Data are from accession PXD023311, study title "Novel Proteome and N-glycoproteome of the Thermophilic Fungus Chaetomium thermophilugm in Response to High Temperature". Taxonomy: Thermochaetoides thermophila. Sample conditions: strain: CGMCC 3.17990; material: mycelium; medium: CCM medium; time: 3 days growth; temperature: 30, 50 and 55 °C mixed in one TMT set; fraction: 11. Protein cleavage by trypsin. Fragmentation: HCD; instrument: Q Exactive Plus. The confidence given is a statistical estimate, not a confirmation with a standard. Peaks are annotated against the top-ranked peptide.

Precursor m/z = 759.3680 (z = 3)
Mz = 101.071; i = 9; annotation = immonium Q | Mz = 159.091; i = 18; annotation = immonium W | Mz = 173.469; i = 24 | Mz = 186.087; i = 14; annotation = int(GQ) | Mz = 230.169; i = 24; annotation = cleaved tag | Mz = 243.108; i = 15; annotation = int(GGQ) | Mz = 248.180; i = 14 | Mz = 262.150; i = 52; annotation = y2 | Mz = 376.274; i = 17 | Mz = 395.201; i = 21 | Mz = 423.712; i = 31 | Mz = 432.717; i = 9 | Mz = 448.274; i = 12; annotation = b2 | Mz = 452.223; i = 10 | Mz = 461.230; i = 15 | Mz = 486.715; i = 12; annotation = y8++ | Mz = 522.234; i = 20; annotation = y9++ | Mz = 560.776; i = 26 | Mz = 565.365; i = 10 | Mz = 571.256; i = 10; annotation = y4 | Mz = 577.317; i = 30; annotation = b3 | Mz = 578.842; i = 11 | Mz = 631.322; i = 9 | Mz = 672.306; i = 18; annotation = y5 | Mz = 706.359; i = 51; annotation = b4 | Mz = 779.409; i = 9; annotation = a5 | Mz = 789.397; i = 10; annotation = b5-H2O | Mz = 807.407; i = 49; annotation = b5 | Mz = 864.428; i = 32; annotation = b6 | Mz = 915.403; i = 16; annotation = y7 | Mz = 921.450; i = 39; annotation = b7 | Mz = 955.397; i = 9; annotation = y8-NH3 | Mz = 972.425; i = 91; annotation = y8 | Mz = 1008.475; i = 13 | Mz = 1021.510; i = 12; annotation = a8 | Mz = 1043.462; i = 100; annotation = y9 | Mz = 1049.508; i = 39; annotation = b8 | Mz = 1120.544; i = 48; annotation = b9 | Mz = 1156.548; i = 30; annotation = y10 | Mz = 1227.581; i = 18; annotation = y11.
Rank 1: [TMT6plex]-FAEETGGQALAGGWTH[Carbamidomethyl]DSR
ID confidence: likely, 65%
Alternative assignments: [TMT6plex]-FAEETGGQALAGGWTHD[Carbamidomethyl]SR, long shot, 10%
Too few site-determining ions to place the modification firmly.
Measured neutral mass: 2275.082 Da